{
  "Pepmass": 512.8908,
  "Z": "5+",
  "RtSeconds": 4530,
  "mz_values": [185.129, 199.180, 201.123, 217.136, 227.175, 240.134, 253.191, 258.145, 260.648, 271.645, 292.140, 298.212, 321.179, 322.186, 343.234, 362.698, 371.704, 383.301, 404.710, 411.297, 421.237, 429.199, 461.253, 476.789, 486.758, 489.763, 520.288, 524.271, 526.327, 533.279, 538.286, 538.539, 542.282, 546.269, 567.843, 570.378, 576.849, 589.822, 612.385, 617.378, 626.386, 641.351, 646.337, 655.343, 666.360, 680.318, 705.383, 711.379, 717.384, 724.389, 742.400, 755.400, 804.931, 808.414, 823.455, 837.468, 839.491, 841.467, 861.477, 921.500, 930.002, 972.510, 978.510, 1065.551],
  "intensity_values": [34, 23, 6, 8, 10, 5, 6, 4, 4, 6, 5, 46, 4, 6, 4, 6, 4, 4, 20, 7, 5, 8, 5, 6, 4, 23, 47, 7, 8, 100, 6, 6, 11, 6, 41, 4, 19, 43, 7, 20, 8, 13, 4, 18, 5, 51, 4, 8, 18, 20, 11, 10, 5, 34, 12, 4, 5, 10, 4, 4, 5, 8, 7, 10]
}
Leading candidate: ALLLPGHHLVTVMLSGIKC(+57.02)PTFR, high
PTMs: carbamidomethylation on C19 | Precursor error: -0.2 ppm | Explained intensity: 81% | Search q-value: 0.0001 | Protein: Staphylococcal nuclease domain-containing protein 1 (Snd1, Q78PY7) | Order not shown by the fragments: A1-L2, P5-H7, P20-T21, F22-R23
Identified fragments:
b2+ 185.13
int(LL-CO) 199.18
int(VT) 201.12
int(LL) 227.18
int(LSG-H2O) 240.13
int(LSG) 258.15
y4++ 260.65
int(PGH) 292.14
b3+ 298.21
y2+ 322.19
a4+ 383.30
y6++ 404.71
b4+ 411.30
int(PGHH) 429.20
y7++ 461.25
b9++ 476.79
y8++ 489.76
y4+ 520.29
y9-H2O++ 524.27
b10++ 526.33
y9++ 533.28
int(PGHHL) 542.28
b11-H2O++ 567.84
b11++ 576.85
y10++ 589.82
b12-H2O++ 617.38
b12++ 626.39
int(PGHHLV) 641.35
y11-H2O++ 646.34
y11++ 655.34
y5+ 680.32
y19+++ 717.38
y13++ 755.40
y14++ 804.93
y6+ 808.41
b8+ 839.49
y15++ 861.48
y7+ 921.50
y16++ 930.00
y9+ 1065.55

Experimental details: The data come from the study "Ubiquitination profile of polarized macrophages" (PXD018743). In terms of species, the sample is from Mus musculus. Experimental condition: material: macrophages; treatment: lipopolysaccharide; extract: K-ε-GG ubiquitin remnant peptide enrichment. The protein sample was treated with trypsin for digestion. The measurements used Q Exactive as the mass spectrometer and HCD for fragmentation.